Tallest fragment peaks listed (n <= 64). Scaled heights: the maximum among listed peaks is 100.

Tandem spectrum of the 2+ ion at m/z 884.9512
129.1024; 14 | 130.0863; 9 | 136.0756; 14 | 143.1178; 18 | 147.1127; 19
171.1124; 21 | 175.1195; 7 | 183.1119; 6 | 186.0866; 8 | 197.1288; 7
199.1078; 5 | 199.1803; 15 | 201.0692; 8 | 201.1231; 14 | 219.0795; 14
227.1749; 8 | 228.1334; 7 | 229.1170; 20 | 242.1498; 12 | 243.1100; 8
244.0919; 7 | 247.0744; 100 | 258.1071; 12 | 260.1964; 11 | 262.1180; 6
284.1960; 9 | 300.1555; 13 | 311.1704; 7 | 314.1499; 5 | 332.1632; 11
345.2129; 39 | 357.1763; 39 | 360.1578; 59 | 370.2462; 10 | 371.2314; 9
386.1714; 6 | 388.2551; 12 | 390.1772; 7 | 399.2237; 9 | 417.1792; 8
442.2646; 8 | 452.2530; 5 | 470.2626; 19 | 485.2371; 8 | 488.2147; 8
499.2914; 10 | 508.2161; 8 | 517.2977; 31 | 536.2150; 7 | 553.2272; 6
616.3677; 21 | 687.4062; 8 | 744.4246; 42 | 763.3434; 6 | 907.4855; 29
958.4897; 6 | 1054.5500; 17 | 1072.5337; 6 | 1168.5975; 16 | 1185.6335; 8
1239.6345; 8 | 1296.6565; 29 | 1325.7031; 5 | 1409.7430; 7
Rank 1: MDILGANFYGAVEQIK
Posterior probability: 0.99
Precursor error: +0.7 ppm; Intensity explained: 80%; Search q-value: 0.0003; Measured neutral mass: 1767.888 Da; Order not fixed by the main ion series: M1-D2
Fragment annotation: 147.1127 is y(1) | 260.1964 is y(2) | 388.2551 is y(3) | 517.2977 is y(4) | 616.3677 is y(5) | 687.4062 is y(6) | 744.4246 is y(7) | 907.4855 is y(8) | 1054.5500 is y(9) | 1168.5975 is y(10) | 1239.6345 is y(11) | 1296.6565 is y(12) | 1409.7430 is y(13) | 247.0744 is b(2) | 360.1578 is b(3) | 129.1024 is y(1)-H2O | 130.0863 is y(1)-NH3 | 370.2462 is y(3)-H2O | 371.2314 is y(3)-NH3 | 499.2914 is y(4)-H2O | 219.0795 is a(2) | 332.1632 is a(3) | 143.1178 is LG-CO internal | 171.1124 is LG internal | 186.0866 is AN internal | 199.1803 is IL-CO internal | 201.1231 is DI-CO internal | 227.1749 is IL internal | 228.1334 is GAV internal | 229.1170 is DI internal | 242.1498 is QI internal | 243.1100 is GAN internal | 258.1071 is EQ internal | 262.1180 is NF internal | 284.1960 is ILG internal | 300.1555 is AVE internal | 357.1763 is VEQ internal | 390.1772 is GANF internal | 399.2237 is DILG internal | 470.2626 is VEQI internal | 136.0756 is Imm-Y

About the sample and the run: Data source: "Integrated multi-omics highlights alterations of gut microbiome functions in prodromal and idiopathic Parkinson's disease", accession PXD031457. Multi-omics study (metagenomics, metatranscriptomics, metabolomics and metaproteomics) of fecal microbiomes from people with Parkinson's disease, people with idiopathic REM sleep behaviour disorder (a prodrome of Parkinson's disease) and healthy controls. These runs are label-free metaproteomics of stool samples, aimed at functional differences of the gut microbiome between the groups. The sample: organism: human gut metagenome; material: feces. Peptides were produced with trypsin as the protease. Instrument for these spectra: Q Exactive HF.